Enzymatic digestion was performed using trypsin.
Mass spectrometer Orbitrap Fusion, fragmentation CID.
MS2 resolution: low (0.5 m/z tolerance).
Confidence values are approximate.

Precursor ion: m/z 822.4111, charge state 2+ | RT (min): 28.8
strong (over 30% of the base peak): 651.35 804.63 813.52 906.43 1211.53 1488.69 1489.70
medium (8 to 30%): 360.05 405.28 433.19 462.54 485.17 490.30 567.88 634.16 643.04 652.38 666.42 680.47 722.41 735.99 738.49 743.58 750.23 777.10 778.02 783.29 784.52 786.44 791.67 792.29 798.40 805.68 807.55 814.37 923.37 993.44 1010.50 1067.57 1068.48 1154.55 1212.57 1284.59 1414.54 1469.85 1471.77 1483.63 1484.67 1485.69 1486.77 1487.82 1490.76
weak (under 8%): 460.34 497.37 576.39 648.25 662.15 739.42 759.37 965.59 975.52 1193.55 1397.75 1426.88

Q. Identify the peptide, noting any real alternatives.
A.
- (tmtpro)-QGSGSGQSPGHGQR, 0.99

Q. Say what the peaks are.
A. 360.05 (y3) | 405.28 (a1) | 433.19 (b1) | 490.30 (b2) | 497.37 (y4) | 643.04 (b11²⁺) | 651.35 (y6) | 652.38 (y6 isotope) | 738.49 (y7) | 739.42 (y7 isotope) | 813.52 (prec-H2O²⁺) | 906.43 (b7) | 923.37 (y9) | 965.59 (a8) | 975.52 (b8-H2O) | 993.44 (b8) | 1010.50 (y10) | 1067.57 (y11) | 1154.55 (y12) | 1193.55 (y13-H2O) | 1211.53 (y13) | 1212.57 (y13 isotope) | 1284.59 (b11)